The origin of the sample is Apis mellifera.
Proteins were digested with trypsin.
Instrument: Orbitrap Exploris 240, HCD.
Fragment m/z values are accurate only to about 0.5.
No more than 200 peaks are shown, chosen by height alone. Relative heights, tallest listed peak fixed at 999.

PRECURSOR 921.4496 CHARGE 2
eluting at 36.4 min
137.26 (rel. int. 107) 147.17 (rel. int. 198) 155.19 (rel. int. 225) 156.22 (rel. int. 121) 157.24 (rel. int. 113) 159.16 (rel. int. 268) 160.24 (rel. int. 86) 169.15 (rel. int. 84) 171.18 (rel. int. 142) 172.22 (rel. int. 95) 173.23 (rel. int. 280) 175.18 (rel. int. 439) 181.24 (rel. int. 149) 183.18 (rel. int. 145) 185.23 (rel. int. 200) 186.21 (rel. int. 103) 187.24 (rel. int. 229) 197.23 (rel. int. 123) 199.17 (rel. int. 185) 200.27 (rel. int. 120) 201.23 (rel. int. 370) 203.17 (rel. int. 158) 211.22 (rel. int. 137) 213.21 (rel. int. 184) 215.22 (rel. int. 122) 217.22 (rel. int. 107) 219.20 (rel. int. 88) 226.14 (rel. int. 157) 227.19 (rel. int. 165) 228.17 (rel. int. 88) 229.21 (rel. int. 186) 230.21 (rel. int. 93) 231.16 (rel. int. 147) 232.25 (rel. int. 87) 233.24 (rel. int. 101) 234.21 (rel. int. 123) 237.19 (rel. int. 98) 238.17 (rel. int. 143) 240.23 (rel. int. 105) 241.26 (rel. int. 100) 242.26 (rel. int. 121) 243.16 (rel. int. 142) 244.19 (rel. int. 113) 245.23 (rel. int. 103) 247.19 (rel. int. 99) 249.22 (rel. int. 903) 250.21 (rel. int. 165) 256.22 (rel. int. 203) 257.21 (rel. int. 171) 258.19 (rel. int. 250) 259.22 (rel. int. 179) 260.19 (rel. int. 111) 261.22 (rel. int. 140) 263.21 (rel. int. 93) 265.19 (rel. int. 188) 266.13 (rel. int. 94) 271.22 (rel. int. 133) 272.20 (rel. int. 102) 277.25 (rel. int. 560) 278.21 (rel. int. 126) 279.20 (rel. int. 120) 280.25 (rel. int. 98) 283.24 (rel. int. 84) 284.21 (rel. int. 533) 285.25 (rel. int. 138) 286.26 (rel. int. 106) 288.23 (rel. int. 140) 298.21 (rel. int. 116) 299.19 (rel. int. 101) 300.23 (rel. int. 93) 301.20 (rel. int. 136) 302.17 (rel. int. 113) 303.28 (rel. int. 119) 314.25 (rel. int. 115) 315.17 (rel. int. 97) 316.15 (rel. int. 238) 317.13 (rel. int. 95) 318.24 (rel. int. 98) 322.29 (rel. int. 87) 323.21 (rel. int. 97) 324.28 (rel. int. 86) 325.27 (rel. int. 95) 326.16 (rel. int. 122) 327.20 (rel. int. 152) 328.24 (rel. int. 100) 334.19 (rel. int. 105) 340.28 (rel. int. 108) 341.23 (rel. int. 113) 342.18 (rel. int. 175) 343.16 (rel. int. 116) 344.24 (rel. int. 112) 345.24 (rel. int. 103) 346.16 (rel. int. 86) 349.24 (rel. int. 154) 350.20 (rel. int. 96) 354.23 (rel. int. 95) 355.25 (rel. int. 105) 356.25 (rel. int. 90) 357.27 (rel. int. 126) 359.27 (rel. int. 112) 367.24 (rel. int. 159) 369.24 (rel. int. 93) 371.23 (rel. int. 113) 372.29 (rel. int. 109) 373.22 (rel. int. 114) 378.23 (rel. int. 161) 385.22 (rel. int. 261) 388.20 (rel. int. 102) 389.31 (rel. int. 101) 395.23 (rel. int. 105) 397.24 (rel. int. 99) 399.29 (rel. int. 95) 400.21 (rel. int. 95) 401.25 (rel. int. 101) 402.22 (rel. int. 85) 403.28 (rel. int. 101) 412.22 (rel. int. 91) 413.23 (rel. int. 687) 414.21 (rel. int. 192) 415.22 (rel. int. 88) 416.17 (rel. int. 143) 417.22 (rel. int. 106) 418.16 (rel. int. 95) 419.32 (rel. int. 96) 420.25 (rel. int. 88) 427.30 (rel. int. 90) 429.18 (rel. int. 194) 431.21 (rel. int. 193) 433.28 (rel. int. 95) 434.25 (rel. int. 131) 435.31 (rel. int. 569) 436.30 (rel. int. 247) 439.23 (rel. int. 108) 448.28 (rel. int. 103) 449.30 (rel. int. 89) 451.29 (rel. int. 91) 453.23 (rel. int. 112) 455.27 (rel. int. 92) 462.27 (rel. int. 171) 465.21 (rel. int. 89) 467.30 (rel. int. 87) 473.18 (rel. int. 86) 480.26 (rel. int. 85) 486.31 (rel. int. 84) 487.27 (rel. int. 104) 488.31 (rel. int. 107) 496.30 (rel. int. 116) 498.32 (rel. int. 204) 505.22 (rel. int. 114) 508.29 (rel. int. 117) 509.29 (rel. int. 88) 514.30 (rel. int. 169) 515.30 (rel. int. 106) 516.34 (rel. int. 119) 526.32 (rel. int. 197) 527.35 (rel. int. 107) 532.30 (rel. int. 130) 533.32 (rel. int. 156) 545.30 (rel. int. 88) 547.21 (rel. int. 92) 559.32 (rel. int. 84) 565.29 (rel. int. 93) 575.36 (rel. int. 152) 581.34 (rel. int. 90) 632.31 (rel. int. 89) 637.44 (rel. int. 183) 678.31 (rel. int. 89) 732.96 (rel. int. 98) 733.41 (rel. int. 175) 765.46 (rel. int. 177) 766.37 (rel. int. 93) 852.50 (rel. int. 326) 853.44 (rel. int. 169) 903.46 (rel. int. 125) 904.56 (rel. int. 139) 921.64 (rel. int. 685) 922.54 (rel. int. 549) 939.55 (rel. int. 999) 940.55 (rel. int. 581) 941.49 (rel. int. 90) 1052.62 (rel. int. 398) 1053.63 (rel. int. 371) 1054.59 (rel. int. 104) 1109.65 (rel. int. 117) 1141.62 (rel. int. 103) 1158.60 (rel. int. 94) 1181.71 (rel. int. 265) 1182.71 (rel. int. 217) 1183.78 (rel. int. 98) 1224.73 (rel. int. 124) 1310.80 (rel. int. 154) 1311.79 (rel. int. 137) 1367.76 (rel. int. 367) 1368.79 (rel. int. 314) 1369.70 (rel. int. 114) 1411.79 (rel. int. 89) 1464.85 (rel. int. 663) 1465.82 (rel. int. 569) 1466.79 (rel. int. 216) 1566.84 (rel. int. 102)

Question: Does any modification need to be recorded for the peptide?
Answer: The answer is no.

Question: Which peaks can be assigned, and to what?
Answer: 175.18 = y1 | 249.22 = a2 | 271.22 = y2-NH3 | 277.25 = b2 | 288.23 = y2 | 378.23 = b3 | 435.31 = y3 | 532.30 = b5 | 533.32 = y4-NH3 | 637.44 = y5 | 765.46 = y6 | 766.37 = y6 isotope | 852.50 = y7 | 853.44 = y7 isotope | 903.46 = b8 | 939.55 = y8 | 940.55 = y8 isotope | 1052.62 = y9 | 1181.71 = y10 | 1182.71 = y10 isotope | 1310.80 = y11 | 1311.79 = y11 isotope | 1367.76 = y12 | 1368.79 = y12 isotope | 1464.85 = y13 | 1465.82 = y13 isotope

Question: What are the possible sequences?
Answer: IYTPGEEISSQSDFLR
How sure: 99%

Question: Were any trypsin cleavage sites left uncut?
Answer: None.

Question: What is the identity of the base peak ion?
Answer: Ion: y8. m/z: 939.55. Corresponds to the last 8 residues (SSQSDFLR), charge 1+.

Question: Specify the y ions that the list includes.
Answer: y1, y2, y3, y5, y6, y7, y8, y9, y10, y11, y12 and y13.

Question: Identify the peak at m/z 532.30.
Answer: m/z 532.30 is labelled b5, which refers to the first 5 residues (IYTPG), charge 1+.